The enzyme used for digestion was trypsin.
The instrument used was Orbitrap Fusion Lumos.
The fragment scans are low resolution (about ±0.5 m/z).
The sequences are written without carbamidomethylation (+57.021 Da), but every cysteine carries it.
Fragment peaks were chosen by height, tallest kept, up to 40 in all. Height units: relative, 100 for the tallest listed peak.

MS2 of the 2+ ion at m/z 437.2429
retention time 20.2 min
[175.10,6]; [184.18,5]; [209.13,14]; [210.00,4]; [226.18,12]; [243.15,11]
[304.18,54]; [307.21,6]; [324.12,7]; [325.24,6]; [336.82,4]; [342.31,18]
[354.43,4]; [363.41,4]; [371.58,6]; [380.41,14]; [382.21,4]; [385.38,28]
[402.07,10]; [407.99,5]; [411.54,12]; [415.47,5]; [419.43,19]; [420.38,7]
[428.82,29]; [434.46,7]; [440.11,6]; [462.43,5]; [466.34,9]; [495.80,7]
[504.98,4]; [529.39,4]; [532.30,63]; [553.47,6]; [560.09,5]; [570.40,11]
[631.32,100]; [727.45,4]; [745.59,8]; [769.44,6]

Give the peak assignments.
{"y5": 631.32, "y4": 532.30, "y2": 304.18, "b3": 342.31, "y6 2+": 380.41, "b2-NH3": 226.18, "b2": 243.15, "b5": 570.40, "y1": 175.10}

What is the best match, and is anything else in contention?
NKVLDER (99%)

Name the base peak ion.
Ion: y5. m/z: 631.32. Corresponds to the last 5 residues (VLDER), charge 1+.